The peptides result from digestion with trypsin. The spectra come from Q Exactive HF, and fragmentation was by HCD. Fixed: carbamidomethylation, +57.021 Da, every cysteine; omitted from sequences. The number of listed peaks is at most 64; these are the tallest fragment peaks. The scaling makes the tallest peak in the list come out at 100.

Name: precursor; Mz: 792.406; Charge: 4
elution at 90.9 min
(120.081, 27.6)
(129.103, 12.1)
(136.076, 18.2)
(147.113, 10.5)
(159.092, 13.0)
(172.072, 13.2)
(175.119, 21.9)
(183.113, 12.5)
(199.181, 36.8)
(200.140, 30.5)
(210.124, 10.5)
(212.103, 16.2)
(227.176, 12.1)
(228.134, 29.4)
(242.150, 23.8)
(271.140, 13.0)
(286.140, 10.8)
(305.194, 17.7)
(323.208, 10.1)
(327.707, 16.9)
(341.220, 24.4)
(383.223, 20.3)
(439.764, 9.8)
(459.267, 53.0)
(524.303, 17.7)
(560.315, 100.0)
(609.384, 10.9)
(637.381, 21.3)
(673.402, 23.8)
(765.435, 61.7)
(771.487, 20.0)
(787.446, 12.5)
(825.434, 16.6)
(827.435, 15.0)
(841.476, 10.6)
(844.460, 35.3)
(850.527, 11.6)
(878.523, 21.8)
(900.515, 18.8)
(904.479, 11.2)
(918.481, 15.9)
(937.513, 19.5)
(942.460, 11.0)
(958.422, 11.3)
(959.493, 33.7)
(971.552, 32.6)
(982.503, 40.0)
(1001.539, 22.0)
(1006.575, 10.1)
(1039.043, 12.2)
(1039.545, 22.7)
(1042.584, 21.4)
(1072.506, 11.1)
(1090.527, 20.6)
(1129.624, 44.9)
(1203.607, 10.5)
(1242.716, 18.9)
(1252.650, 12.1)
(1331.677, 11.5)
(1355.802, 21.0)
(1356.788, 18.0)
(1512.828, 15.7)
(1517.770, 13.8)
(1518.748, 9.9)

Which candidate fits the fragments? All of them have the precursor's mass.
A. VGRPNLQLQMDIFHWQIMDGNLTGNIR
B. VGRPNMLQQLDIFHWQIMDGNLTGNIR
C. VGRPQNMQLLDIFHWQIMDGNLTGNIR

Answer: A
Tally of matched b and y ions: 23 for A, 18 for B and 17 for C.

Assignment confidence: firm
Annotated peaks: immonium F 120.081, a2 129.103, immonium W 159.092, internal GN 172.072, y1 175.119, internal NL-CO 200.140, internal PN 212.103, internal NL 228.134, internal LQ 242.150, b7++ 383.223, b8++ 439.764, y4 459.267, b5 524.303, y5 560.315, a6 609.384, b6 637.381, y6 673.402, b7 765.435, y7 787.446, b14++ 825.434, y8-NH3 827.435, y8 844.460, a8 850.527, b8 878.523, b15++ 918.481, y9-NH3 942.460, y9 959.493, b16++ 982.503, b9 1006.575, b17++ 1039.043, b17++ isotope 1039.545, y10-H2O 1072.506, y10 1090.527, y11 1203.607, b11 1252.650, y12 1331.677, y13 1517.770